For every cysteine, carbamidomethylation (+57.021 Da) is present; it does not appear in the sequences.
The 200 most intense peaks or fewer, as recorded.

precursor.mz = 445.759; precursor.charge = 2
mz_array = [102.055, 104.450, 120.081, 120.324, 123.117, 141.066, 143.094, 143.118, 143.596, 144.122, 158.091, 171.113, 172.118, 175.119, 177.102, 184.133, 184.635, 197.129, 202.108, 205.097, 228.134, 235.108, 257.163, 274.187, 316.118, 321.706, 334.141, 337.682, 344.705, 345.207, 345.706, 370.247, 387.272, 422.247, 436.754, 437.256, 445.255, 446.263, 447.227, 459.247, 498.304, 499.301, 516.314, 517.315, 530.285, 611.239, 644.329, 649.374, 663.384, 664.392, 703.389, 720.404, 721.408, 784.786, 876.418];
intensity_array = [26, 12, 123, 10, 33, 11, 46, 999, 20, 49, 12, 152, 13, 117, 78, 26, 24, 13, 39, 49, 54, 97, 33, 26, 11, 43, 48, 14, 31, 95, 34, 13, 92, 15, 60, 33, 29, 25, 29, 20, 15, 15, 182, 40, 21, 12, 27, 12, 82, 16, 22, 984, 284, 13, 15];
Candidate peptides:
- GIGFEIVR: 0.99
Modifications: none; Molecular formula: C41H67N11O11; Share of listed intensity explained: 82%; Bond coverage: 6 of 7; Taxon: Ramazzottius varieornatus; Stretches of unproven order: G1-I2
Annotation: 175.119 y1, 274.187 y2, 387.272 y3, 516.314 y4, 663.384 y5, 720.404 y6, 171.113 b2, 228.134 b3, 158.091 y1-17, 257.163 y2-17, 370.247 y3-17, 498.304 y4-18, 143.118 a2, 436.754 prec-18(2+), 177.102 internal GF-28, 205.097 internal GF, 334.141 internal GFE, 447.227 internal IGFE, 102.055 imm E, 120.081 imm F, 144.122 a2 isotope, 172.118 b2 isotope, 437.256 prec-18(2+) isotope, 517.315 y4 isotope, 664.392 y5 isotope, 721.408 y6 isotope

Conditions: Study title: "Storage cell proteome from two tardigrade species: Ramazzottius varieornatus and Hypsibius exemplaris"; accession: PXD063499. Organisms in this study: Ramazzottius varieornatus and Hypsibius exemplaris. Storage cells from 100 starved adults per replicate isolated in HBSS, filtered (35 µm), processed with iST kit (lysis, trypsin digestion); nanoLC C18 120 min gradient, Orbitrap Exploris 480 with FAIMS (CV -45/-60), DDA HCD. Sample conditions: material: storage cells; treatment: starved 48 h. Protease used: trypsin. Spectra were recorded on Orbitrap Exploris 480 using HCD fragmentation.